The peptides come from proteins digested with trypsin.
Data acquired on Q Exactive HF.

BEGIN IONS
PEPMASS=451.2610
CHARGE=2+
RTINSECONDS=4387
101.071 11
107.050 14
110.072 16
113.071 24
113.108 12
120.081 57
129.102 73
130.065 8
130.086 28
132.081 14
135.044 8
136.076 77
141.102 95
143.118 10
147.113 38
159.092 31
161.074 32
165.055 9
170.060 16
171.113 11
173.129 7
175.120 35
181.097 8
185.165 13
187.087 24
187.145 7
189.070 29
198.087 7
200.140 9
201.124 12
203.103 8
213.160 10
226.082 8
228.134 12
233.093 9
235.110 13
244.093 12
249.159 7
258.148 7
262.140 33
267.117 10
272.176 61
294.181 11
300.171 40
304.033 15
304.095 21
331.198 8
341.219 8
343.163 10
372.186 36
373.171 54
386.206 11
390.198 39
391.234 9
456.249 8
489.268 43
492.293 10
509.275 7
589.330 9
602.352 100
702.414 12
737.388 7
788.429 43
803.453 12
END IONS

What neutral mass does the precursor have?
900.507 Da = 2 × (m/z − 1.00728).

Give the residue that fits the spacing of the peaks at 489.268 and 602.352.
Gap 113.084: leucine or isoleucine (L/I), residue mass 113.084.

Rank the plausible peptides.
  IWLVQDK (99%)

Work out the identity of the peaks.
y5 at 602.352, y1-H2O at 129.102, a2 at 272.176, y3-NH3 at 373.171, y4 at 489.268, y6 at 788.429, b2 at 300.171, y3 at 390.198, y1 at 147.113, y3-H2O at 372.186, y2 at 262.140, imm W at 159.092, y1-NH3 at 130.086, imm Q at 101.071, y6-NH3^2 at 386.206, internal VQD at 343.163, internal LVQ at 341.219, internal LVQD at 456.249

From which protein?
Outer membrane protein (HCBAA847_1056, A0AAI8QH07), residues 207 to 213; number of other genes with the same peptide: 1.

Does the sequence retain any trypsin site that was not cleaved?
No site was missed.

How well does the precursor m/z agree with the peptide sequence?
Theoretical m/z 451.2607; mass error +0.6 ppm.